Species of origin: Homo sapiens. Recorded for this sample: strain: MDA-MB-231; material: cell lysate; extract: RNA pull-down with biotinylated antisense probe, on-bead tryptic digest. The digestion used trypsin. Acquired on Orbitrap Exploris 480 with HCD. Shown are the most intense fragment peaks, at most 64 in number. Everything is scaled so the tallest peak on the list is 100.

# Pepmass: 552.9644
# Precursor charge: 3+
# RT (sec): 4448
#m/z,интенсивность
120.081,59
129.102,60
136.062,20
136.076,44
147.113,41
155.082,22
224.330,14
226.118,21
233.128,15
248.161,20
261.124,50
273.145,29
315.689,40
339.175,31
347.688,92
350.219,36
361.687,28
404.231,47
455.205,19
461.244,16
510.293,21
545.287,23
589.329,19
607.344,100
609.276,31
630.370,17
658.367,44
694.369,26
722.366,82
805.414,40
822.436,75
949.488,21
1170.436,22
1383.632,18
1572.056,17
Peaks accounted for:
mz,ion
129.10,y1-H2O
136.08,imm. Y
147.11,y1
155.08,b2
233.13,PY-CO internal
248.16,y2
261.12,PY internal
361.69,b7^2+
455.21,LHGM[Oxidation] internal
510.29,y4
545.29,b6-CH4SO
589.33,y5-H2O
607.34,y5
609.28,b6
658.37,b7-CH4SO
694.37,a7
722.37,b7
805.41,y7-NH3
822.44,y7
949.49,b9
Match: GPLHGM[Oxidation]LINTPYVTK - 98%
PTMs: oxidation on M6; Monoisotopic mass: 1655.8705 Da; Precursor mass error: +0.5 ppm; Bonds covered: 9 of 14